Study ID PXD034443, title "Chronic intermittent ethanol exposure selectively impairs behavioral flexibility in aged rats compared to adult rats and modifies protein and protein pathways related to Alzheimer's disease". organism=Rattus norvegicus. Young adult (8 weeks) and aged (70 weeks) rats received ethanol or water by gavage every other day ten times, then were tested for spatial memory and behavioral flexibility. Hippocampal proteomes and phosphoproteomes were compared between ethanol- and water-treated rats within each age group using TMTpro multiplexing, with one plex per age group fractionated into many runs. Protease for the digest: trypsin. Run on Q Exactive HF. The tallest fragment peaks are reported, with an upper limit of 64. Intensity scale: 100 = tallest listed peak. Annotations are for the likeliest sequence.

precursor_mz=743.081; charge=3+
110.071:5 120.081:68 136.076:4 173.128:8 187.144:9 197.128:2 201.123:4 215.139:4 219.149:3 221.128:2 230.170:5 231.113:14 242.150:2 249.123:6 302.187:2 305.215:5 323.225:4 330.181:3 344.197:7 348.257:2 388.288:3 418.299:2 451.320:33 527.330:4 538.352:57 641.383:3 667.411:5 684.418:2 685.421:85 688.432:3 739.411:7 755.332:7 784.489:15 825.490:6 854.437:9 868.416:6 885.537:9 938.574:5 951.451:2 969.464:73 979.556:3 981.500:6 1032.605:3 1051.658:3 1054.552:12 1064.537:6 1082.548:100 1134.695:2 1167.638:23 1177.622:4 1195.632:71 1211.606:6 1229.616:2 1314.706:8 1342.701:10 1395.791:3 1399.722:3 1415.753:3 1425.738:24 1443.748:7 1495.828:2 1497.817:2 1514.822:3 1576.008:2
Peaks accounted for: 120.081 immonium F, 173.128 internal TV-CO, 187.144 a2, 197.128 b2-H2O, 201.123 internal TV, 215.139 b2, 221.128 internal FT-CO, 231.113 internal FT-H2O, 249.123 internal FT, 305.215 whole tag, 451.320 y1, 527.330 b5, 538.352 y2, 667.411 y3-H2O, 685.421 y3, 739.411 b7, 784.489 y4, 854.437 b8, 885.537 y5, 951.451 b9-H2O, 969.464 b9, 1032.605 y6, 1054.552 a10, 1064.537 b10-H2O, 1082.548 b10, 1167.638 a11, 1177.622 b11-H2O, 1195.632 b11, 1314.706 a12, 1342.701 b12, 1415.753 a13, 1425.738 b13-H2O, 1443.748 b13
Proposed peptide: TLGVRPDDDLLFTVFSK(+304.21)
Chance of being right: 99%
Lower-ranked matches: none found
PTMs: a TMTpro tag on K17
Theoretical neutral mass: 2226.2221 Da
Matched intensity: 86%
Bond coverage: 12 of 16
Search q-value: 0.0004
Protein match: Plexin-A4 (Plxna4, D3ZES7)
Organism: Rattus norvegicus
Measured neutral mass: 2226.221 Da